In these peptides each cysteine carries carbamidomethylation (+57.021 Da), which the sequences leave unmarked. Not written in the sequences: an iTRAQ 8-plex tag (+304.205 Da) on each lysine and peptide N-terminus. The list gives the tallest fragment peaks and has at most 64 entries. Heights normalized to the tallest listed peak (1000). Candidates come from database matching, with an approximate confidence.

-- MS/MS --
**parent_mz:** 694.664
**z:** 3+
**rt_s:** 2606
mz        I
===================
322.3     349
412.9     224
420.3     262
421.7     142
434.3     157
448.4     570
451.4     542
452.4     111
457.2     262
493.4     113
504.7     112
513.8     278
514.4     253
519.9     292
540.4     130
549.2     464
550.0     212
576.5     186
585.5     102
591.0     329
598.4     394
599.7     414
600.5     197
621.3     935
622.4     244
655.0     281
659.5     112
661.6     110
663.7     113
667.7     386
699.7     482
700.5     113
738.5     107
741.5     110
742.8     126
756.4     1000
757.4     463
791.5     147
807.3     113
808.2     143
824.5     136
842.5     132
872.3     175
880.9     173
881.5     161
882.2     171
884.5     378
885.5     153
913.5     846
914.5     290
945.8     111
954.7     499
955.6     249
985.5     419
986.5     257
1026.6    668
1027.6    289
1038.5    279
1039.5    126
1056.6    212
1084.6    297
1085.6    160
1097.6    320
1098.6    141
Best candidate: DSSM[+15.9949]TAIATQASM[+15.9949]EFR
Reliability: 0.99
Modified residues: oxidation on M4 and oxidation on M13; Monoisotopic mass: 2080.9712 Da; Intensity explained: 59%; Protein: Ral GTPase activating protein non-catalytic subunit beta (Ralgapb, A0A0G2K0K8); Observed mass: 2080.970 Da; Order taken from the database: S2-M4
Identified fragments:
- y6, 756.4
- b6, 913.5
- b7, 1026.6
- y3, 451.4
- b15^2, 954.7
- b11^2, 699.7
- b8^2, 549.2
- y6 13C, 757.4
- y8, 985.5
- b9^2, 599.7
- y4, 598.4
- y7, 884.5
- y2, 322.3
- b9-18^2, 591.0
- b8, 1097.6
- b6 13C, 914.5
- b7 13C, 1027.6
- b10-18^2, 655.0
- b1, 420.3
- y8 13C, 986.5
- y9, 1056.6
- y3-17, 434.3
- y7 13C, 885.5
- b8 13C, 1098.6
- b5-18, 824.5
- b5, 842.5
- b8-18^2, 540.4
- y8^2, 493.4
- y3 13C, 452.4
- b4, 741.5
- y10^2, 585.5

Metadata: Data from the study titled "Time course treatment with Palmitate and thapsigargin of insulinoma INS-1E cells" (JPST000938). Source organism: Rattus rattus. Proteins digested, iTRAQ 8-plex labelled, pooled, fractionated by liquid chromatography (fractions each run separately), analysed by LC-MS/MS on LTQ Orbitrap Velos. Recorded for this sample: material: INS-1E insulinoma cells; strain: INS-1E. Enzymatic digestion was performed using trypsin. Measured on LTQ Orbitrap Velos (CID). Fragments were measured at unit resolution, so match them within 0.5 m/z.